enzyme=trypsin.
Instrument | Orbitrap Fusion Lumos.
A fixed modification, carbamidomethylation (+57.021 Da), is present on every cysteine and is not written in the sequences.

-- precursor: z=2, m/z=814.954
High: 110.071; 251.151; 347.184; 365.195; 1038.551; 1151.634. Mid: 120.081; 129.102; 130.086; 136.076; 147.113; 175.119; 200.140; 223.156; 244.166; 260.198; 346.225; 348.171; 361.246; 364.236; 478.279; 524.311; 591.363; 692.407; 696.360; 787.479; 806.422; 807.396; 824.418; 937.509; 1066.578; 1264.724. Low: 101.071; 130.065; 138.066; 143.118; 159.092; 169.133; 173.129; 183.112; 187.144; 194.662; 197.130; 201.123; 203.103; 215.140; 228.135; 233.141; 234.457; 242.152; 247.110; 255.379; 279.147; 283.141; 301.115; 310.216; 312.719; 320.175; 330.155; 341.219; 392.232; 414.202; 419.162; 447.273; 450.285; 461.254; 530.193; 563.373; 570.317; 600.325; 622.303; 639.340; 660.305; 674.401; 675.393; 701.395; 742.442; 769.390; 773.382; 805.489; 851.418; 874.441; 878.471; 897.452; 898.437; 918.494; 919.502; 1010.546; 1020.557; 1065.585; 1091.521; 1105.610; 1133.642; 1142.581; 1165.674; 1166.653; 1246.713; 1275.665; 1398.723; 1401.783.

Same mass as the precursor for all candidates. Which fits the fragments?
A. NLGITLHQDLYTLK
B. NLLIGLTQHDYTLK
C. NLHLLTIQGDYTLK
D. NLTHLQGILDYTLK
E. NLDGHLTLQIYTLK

Which one? C, NLHLLTIQGDYTLK. Matched fragment ions of the b and y series: 8 for A, 10 for B, 20 for C, 9 for D and 8 for E.

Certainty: very high
Ion assignments: 147.113: y1, 260.198: y2, 361.246: y3, 524.311: y4, 639.340: y5, 696.360: y6, 824.418: y7, 937.509: y8, 1038.551: y9, 1151.634: y10, 1264.724: y11, 1401.783: y12, 701.395: y12^2+, 228.135: b2, 365.195: b3, 478.279: b4, 591.363: b5, 692.407: b6, 805.489: b7, 1105.610: b10, 129.102: y1-H2O, 130.086: y1-NH3, 807.396: y7-NH3, 919.502: y8-H2O, 1246.713: y11-H2O, 347.184: b3-H2O, 348.171: b3-NH3, 461.254: b4-NH3, 674.401: b6-H2O, 675.393: b6-NH3, 787.479: b7-H2O, 200.140: a2, 450.285: a4, 563.373: a5, 187.144: int(LT-CO), 197.130: int(LT-H2O), 215.140: int(LT), 223.156: int(LH-CO), 242.152: int(IQ), 251.151: int(LH), 301.115: int(QGD), 364.236: int(LHL), 414.202: int(IQGD), 101.071: imm Q, 110.071: imm H, 136.076: imm Y